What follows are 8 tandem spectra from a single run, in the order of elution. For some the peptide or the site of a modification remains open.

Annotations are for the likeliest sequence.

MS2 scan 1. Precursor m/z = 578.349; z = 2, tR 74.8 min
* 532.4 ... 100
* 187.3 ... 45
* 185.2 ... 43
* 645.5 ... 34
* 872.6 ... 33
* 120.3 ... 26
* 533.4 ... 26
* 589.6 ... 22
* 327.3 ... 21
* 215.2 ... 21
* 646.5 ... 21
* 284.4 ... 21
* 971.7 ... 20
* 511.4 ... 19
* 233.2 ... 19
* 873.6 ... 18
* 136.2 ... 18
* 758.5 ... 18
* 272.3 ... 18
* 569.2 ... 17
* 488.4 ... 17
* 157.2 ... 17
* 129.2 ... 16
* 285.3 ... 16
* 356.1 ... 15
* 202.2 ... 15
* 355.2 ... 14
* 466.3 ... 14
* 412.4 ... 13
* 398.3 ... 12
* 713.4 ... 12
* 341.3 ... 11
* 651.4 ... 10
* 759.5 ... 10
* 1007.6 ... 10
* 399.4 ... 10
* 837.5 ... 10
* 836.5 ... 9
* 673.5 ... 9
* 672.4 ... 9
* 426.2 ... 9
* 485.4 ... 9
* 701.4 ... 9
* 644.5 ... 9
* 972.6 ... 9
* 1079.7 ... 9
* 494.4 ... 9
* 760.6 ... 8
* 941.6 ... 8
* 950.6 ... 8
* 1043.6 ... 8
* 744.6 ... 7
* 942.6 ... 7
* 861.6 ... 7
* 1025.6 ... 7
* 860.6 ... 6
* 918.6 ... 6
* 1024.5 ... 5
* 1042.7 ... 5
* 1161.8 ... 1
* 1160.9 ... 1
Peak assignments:
m/z 272.3: y2
m/z 532.4: y4
m/z 645.5: y5
m/z 758.5: y6
m/z 872.6: y7
m/z 971.7: y8
m/z 1042.7: y9
m/z 185.2: b2
m/z 284.4: b3
m/z 398.3: b4
m/z 511.4: b5
m/z 1024.5: y9-H2O
m/z 1025.6: y9-NH3
m/z 494.4: b5-NH3
m/z 157.2: a2 or y1-H2O
m/z 120.3: F immonium
m/z 533.4: y4 M+1
m/z 759.5: y6 M+1
m/z 873.6: y7 M+1
m/z 972.6: y8 M+1
Proposed peptide: LAVNLIP[+15.9949]FPR (0.65); alternatively LAVNLIPFP[+15.9949]R (0.05)
The peaks do not settle the modification site.

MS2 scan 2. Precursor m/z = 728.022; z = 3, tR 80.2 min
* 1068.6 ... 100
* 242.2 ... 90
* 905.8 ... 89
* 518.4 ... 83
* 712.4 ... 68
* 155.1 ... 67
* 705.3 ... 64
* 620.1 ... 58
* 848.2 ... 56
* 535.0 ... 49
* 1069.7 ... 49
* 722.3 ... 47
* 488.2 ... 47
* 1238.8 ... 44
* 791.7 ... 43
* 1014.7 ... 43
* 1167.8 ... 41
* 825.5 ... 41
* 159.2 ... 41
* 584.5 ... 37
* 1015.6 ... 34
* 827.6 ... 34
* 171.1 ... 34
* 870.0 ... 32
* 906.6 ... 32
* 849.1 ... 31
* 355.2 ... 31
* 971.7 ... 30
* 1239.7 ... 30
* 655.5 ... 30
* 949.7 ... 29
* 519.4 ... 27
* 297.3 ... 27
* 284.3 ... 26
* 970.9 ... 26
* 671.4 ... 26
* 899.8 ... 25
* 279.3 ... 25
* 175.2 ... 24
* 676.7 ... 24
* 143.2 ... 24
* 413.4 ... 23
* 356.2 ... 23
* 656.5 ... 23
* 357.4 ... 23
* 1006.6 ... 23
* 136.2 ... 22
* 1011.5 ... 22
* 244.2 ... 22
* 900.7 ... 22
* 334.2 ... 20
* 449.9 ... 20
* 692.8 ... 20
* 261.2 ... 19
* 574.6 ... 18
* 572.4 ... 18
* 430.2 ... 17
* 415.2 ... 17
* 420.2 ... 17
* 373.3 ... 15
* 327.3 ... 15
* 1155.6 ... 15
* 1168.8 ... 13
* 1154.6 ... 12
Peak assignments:
m/z 175.2: y1
m/z 518.4: y4
m/z 655.5: y5
m/z 712.4: y6
m/z 825.5: y7
m/z 413.4: y7^2
m/z 1011.5: y8
m/z 1068.6: y9
m/z 535.0: y9^2
m/z 1167.8: y10
m/z 584.5: y10^2
m/z 1238.8: y11
m/z 620.1: y11^2
m/z 676.7: y12^2
m/z 705.3: y13^2
m/z 848.2: y16^2
m/z 905.8: y17^2
m/z 970.9: y18^2
m/z 1014.7: y19^2
m/z 155.1: b2
m/z 242.2: b3
m/z 373.3: b4
m/z 488.2: b5
m/z 355.2: b4-H2O
m/z 722.3: precursor-H2O^3
m/z 159.2: W immonium
m/z 519.4: y4 M+1
m/z 1069.7: y9 M+1
m/z 1168.8: y10 M+1
m/z 1239.7: y11 M+1
Proposed peptide: [+26.0157]-AGSMDNGDGIAVGWLGHPVFR (0.85)
Mods: an acetaldehyde adduct on the N-terminus
Backbone bonds with an ion: 15 of 20
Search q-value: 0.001
Protein match: Photosystem II CP47 reaction center protein (psbB, P56777)
Position in protein: 327-347

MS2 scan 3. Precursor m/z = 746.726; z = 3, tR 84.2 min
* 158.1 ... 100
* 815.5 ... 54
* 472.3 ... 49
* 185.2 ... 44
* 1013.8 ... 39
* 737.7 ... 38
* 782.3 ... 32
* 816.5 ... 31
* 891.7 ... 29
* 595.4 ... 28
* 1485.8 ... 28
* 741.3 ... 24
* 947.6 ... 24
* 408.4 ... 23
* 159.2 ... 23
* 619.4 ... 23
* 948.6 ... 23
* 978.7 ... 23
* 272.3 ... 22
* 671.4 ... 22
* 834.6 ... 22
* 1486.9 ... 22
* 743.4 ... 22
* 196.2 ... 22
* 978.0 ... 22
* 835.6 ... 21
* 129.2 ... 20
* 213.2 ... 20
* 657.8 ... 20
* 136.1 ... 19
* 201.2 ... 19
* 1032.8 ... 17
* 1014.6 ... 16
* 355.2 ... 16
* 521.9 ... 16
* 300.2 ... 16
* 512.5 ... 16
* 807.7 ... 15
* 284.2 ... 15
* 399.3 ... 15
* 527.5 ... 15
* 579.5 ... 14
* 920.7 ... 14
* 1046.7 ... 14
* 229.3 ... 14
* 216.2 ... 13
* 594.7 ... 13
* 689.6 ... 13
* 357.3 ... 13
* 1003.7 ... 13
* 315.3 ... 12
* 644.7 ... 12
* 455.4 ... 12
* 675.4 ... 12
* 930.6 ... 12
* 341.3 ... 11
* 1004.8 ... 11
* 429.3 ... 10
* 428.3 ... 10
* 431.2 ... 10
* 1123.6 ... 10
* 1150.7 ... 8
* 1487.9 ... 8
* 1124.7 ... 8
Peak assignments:
m/z 472.3: y4
m/z 619.4: y5
m/z 815.5: y7
m/z 408.4: y7^2
m/z 930.6: y8
m/z 1485.8: y14
m/z 743.4: y14^2
m/z 807.7: y15^2
m/z 920.7: y17^2
m/z 978.0: y18^2
m/z 1013.8: y19^2
m/z 213.2: b1
m/z 284.2: b2
m/z 399.3: b3
m/z 512.5: b4
m/z 1046.7: b19^2
m/z 129.2: y1-H2O
m/z 357.3: y3-H2O
m/z 455.4: y4-NH3
m/z 595.4: b11-H2O^2
m/z 185.2: a1
m/z 816.5: y7 M+1
m/z 1486.9: y14 M+1
Proposed peptide: [+26.0157]-WADIIKPGSVNTDPVFPNNK (0.85)
Mods: an acetaldehyde adduct on the N-terminus
Backbone bonds with an ion: 11 of 19
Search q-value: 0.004

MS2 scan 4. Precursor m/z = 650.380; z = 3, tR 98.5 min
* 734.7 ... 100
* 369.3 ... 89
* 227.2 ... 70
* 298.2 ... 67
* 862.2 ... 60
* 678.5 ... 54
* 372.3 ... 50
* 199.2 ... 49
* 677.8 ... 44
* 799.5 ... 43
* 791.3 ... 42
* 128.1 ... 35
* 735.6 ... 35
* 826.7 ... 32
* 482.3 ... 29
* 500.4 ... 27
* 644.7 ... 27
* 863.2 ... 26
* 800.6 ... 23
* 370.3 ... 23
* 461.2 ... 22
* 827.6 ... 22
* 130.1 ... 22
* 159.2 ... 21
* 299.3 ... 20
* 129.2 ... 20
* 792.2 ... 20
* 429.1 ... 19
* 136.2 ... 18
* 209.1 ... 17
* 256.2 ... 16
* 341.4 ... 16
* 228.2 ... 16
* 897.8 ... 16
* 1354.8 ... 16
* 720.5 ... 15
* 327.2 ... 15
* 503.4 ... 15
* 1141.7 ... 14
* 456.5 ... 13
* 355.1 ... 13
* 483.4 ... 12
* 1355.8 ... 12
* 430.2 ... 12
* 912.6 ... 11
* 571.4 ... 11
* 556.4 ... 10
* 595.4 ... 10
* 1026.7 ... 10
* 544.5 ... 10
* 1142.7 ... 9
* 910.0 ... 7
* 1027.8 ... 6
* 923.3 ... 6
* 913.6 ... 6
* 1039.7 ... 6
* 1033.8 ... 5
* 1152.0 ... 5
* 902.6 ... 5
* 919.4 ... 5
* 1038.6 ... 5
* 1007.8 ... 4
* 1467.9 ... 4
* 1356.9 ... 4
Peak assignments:
m/z 372.3: y4
m/z 500.4: y5
m/z 799.5: y7
m/z 912.6: y8
m/z 1026.7: y9
m/z 1141.7: y10
m/z 571.4: y10^2
m/z 1354.8: y13
m/z 677.8: y13^2
m/z 1467.9: y14
m/z 734.7: y14^2
m/z 791.3: y15^2
m/z 826.7: y16^2
m/z 862.2: y17^2
m/z 897.8: y18^2
m/z 227.2: b2
m/z 298.2: b3
m/z 369.3: b4
m/z 482.3: b5
m/z 595.4: b6
m/z 130.1: y1-NH3
m/z 209.1: b2-H2O
m/z 128.1: a1
m/z 199.2: a2
m/z 644.7: precursor-H2O^3
m/z 159.2: W immonium
m/z 370.3: b4 M+1
m/z 483.4: b5 M+1
m/z 800.6: y7 M+1
m/z 913.6: y8 M+1
m/z 1027.8: y9 M+1
m/z 1142.7: y10 M+1
m/z 1355.8: y13 M+1
Proposed peptide: [+42.0106]-LAAAILGGVDNIWIKPGAK (0.80)

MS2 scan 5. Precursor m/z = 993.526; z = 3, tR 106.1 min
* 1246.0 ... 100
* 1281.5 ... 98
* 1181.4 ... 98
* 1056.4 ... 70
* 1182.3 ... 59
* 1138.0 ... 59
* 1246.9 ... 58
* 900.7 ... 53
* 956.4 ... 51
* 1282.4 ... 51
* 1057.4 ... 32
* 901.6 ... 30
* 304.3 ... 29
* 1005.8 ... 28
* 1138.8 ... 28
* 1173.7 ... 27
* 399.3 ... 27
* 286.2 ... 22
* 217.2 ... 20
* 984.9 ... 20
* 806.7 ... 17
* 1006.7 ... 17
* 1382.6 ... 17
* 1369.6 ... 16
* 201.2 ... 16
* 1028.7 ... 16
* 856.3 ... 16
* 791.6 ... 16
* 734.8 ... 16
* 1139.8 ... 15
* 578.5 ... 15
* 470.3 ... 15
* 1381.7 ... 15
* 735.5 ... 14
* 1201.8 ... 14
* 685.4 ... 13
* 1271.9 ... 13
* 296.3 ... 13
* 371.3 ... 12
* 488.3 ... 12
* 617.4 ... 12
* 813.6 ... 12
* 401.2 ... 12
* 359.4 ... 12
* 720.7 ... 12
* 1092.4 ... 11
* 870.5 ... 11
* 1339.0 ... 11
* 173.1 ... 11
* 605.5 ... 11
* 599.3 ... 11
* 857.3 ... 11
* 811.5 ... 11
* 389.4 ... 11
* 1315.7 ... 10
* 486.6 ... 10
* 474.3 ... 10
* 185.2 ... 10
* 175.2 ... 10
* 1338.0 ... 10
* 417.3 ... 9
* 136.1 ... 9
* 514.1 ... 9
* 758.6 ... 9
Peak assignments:
m/z 359.4: y3
m/z 474.3: y4
m/z 900.7: y8
m/z 1028.7: y9
m/z 956.4: y17^2
m/z 1056.4: y19^2
m/z 1138.0: y20^2
m/z 1181.4: y21^2
m/z 1246.0: y22^2
m/z 1281.5: y23^2
m/z 1381.7: y25^2
m/z 217.2: b2
m/z 304.3: b3
m/z 417.3: b4
m/z 488.3: b5
m/z 617.4: b6
m/z 286.2: b3-H2O
m/z 399.3: b4-H2O
m/z 470.3: b5-H2O
m/z 599.3: b6-H2O
m/z 136.1: Y immonium
m/z 901.6: y8 M+1
Proposed peptide: SESLAESYTVSLVN[+0.9840]DLLQKPTVEDLVK (0.45); alternatively SESLAESYTVSLVNDLLQKPTVEDLVK picked at isotope +1 (0.40)
Either deamidation, or the instrument picked a heavier isotope.

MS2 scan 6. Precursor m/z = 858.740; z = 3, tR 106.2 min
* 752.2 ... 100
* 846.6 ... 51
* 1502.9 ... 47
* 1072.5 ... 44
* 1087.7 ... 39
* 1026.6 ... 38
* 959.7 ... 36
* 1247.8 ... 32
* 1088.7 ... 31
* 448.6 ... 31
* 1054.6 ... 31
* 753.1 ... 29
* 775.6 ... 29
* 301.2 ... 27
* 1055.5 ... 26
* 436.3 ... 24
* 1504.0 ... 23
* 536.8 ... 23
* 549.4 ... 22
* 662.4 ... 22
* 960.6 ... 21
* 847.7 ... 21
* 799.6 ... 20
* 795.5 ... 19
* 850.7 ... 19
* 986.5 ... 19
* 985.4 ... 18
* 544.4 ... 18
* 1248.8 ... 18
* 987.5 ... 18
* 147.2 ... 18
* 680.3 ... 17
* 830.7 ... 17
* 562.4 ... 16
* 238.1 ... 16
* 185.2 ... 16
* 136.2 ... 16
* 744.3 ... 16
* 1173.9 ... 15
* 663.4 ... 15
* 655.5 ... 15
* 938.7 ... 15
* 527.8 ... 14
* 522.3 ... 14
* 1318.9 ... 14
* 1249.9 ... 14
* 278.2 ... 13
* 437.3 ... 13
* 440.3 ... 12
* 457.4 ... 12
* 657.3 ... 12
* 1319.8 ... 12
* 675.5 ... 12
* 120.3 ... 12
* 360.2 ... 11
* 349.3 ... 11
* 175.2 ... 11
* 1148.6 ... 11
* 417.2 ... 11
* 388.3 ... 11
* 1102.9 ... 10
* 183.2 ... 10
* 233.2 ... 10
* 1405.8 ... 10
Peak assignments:
m/z 147.2: y1
m/z 278.2: y2
m/z 349.3: y3
m/z 175.2: y3^2
m/z 436.3: y4
m/z 549.4: y5
m/z 775.6: y7
m/z 846.6: y8
m/z 959.7: y9
m/z 1087.7: y11
m/z 544.4: y11^2
m/z 1247.8: y12
m/z 1318.9: y13
m/z 1405.8: y14
m/z 1502.9: y15
m/z 752.2: y15^2
m/z 795.5: y16^2
m/z 1026.6: y21^2
m/z 522.3: b4
m/z 680.3: b6
m/z 985.4: b9
m/z 1072.5: b10
m/z 536.8: b10^2
m/z 744.3: b14^2
m/z 562.4: b5-NH3
m/z 1054.6: b10-H2O
m/z 655.5: b13-H2O^2
m/z 799.6: b16-H2O^2
m/z 662.4: y6 or b6-H2O
m/z 847.7: y8 M+1
m/z 960.6: y9 M+1
m/z 1088.7: y11 M+1
m/z 1248.8: y12 M+1
m/z 1319.8: y13 M+1
m/z 1504.0: y15 M+1
Proposed peptide: MLM[+31.9898]NGTSM[+15.9949]ASPSAC[+57.0215]GAIALLLSAMK (0.65); alternatively M[+31.9898]LMNGTSM[+15.9949]ASPSAC[+57.0215]GAIALLLSAMK (0.20)
The peaks do not settle the modification site.

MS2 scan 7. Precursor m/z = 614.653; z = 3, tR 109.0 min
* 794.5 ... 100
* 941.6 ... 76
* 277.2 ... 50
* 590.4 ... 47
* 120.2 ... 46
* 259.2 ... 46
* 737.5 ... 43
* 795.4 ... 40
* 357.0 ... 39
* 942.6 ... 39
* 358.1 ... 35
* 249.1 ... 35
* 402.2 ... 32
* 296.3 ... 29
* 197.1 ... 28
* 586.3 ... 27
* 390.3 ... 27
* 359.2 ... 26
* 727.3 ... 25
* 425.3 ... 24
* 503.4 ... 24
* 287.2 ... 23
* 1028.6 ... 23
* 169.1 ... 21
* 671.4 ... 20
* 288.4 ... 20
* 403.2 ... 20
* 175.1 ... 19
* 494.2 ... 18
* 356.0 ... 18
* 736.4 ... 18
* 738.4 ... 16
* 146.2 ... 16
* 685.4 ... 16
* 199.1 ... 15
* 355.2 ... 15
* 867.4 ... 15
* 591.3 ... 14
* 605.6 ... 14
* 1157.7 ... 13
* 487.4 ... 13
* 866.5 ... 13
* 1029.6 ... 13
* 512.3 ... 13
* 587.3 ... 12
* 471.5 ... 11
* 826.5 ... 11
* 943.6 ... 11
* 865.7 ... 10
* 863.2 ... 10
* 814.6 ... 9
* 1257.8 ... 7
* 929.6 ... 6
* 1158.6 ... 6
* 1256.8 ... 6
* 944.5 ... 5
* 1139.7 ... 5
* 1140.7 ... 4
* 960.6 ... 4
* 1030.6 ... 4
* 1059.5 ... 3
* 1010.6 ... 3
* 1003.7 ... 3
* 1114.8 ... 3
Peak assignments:
m/z 175.1: y1
m/z 503.4: y4
m/z 590.4: y5
m/z 737.5: y6
m/z 794.5: y7
m/z 941.6: y8
m/z 471.5: y8^2
m/z 1028.6: y9
m/z 1157.7: y10
m/z 1256.8: y11
m/z 727.3: y13^2
m/z 277.2: b2
m/z 390.3: b3
m/z 487.4: b4
m/z 586.3: b5
m/z 685.4: b6
m/z 814.6: b7
m/z 1010.6: y9-H2O
m/z 1139.7: y10-H2O
m/z 259.2: b2-H2O
m/z 249.1: a2
m/z 120.2: F immonium
m/z 587.3: b5 M+1
m/z 591.3: y5 M+1
m/z 738.4: y6 M+1
m/z 795.4: y7 M+1
m/z 942.6: y8 M+1
m/z 1029.6: y9 M+1
m/z 1158.6: y10 M+1
Proposed peptide: [+42.0106]-AYLPVVESFGFSSQLR (0.85)
Mods: acetylation on the N-terminus
Chemical formula: C86H128N20O25
Backbone bonds with an ion: 12 of 15
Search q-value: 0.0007
Protein match: Elongation factor 2 (LOS1, Q9ASR1)
Position in protein: 771-786

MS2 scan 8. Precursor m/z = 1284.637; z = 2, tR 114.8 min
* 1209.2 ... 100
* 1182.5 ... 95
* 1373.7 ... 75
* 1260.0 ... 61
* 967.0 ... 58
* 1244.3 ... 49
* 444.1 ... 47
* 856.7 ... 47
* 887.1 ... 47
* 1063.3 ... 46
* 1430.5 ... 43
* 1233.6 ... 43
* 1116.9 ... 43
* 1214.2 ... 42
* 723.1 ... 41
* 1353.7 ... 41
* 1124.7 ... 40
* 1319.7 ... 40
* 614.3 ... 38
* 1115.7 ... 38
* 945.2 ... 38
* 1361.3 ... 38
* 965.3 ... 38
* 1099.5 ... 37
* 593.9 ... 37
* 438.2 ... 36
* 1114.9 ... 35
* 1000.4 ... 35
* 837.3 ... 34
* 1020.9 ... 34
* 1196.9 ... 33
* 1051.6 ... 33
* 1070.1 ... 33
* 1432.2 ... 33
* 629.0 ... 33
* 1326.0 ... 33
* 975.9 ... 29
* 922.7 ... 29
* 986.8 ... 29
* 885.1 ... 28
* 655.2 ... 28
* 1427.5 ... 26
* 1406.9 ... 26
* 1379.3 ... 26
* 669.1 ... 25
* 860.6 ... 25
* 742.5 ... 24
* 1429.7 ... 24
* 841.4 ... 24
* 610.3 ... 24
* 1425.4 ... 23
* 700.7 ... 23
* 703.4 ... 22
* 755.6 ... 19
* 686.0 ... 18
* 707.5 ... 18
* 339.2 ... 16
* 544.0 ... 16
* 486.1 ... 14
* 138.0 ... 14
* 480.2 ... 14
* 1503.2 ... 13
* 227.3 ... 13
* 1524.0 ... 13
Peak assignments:
m/z 629.0: y5
m/z 742.5: y6
m/z 1244.3: y10
m/z 1430.5: y12
m/z 655.2: b6
m/z 1209.2: b11
m/z 1425.4: a13
Proposed peptide: RGNLVDAM[+15.9949]QHADEEEDINKVLR (0.20); alternatively RGNLIDAM[+15.9949]LHADEEEDINKVLR picked at isotope +1 (0.20)
More than one peptide fits the precursor and some of the fragments.

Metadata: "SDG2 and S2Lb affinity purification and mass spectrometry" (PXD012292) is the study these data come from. Species of origin: Arabidopsis thaliana. The digest was prepared with trypsin. Spectrometer: Orbitrap Fusion. Fragments were measured at unit resolution, so match them within 0.5 m/z.